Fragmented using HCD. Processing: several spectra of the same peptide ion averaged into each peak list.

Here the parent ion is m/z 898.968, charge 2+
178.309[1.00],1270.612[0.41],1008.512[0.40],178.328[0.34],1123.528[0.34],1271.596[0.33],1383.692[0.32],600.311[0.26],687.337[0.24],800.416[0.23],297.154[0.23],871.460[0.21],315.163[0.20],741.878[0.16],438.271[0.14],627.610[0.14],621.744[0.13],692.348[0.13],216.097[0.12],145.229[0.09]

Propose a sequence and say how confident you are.
  GASVVLFDHALSPAQER | 99%

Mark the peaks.
216.10 [b3], 297.15 [b4-H2O], 315.16 [b4], 600.31 [y5], 687.34 [y6], 692.35 [y12++], 741.88 [y13++], 800.42 [y7], 871.46 [y8], 1008.51 [y9], 1123.53 [y10], 1270.61 [y11], 1271.60 [y11 isotope], 1383.69 [y12]

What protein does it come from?
GTPase HflX (hflX, P25519), residues 74 to 90.